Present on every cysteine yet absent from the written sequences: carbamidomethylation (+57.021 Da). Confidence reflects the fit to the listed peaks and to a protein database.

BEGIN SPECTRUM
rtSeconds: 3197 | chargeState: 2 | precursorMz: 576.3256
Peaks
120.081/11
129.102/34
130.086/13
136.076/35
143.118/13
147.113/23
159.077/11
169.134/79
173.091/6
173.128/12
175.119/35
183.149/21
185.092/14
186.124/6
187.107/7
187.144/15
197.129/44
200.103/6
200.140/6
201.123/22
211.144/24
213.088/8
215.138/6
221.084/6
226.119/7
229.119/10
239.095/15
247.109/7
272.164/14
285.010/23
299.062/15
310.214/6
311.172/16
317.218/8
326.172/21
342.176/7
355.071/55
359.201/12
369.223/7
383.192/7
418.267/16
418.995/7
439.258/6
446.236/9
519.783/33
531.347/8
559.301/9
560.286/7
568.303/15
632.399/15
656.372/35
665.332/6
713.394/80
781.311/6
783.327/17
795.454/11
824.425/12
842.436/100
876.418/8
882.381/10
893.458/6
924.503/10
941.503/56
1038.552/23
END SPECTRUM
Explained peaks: 175.119 is y1; 183.149 is a2; 211.144 is b2; 310.214 is b3; 326.172 is PVE internal; 342.176 is y3-NH3; 359.201 is y3; 383.192 is PVEG internal; 439.258 is b4; 446.236 is y4; 519.783 is y10^2+; 656.372 is y6; 713.394 is y7; 824.425 is y8-H2O; 842.436 is y8; 941.503 is y9; 1038.552 is y10
Best hit: IPVEGPLSPSR - 99%
Modifications: none
Elemental formula: C51H86N14O16
Calculated monoisotopic mass: 1150.6346 Da
Cleavages seen: 8 of 10
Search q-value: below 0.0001
Taxon: Homo sapiens
Residues whose order the peaks leave open: P6-L7, P9-S10

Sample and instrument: The sample was taken from Homo sapiens. Sample conditions: strain: OSU-CLL; material: cells; treatment: alkyne-tagged analog 19; time: 2 h; extract: click-chemistry biotin azide streptavidin pull-down, tryptic digest. The protease here was trypsin. Measured on Orbitrap Fusion Lumos (HCD).